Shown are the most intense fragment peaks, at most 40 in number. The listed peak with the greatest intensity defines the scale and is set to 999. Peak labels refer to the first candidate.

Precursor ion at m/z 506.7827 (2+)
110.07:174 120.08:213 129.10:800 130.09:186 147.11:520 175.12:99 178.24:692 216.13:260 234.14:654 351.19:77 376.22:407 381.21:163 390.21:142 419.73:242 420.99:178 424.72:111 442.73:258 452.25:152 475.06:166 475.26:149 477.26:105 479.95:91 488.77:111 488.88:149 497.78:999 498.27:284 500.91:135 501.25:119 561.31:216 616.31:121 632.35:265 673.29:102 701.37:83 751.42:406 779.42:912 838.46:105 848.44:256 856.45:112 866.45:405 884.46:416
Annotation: 147.11 -> y1+; 234.14 -> y2+; 381.21 -> y3+; 452.25 -> y4+; 856.45 -> y7+; 561.31 -> b4+; 632.35 -> b5+; 779.42 -> b6+; 390.21 -> b6++; 866.45 -> b7+; 129.10 -> y1-H2O+; 130.09 -> y1-NH3+; 216.13 -> y2-H2O+; 848.44 -> b7-H2O+; 424.72 -> b7-H2O++; 751.42 -> a6+; 838.46 -> a7+; 497.78 -> precursor-H2O++; 498.27 -> precursor-NH3++; 120.08 -> immonium F
Putative IDs: {"RFKEAFSK": 0.99}
PTMs: none | Chemical formula: C47H73N13O12 | Monoisotopic mass: 1011.5502 Da | Mass error: +0.7 ppm | Intensity explained: 65% | Bonds covered: 5 of 7 | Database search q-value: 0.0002 | Taxon: Homo sapiens | Observed mass: 1011.551 Da

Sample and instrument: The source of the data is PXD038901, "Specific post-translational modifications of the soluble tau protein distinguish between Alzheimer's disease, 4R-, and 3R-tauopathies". Taxon: Homo sapiens. Sample details: material: post mortem brain cortex. Digested with trypsin. The spectra come from Orbitrap Fusion Lumos, and fragmentation was by HCD.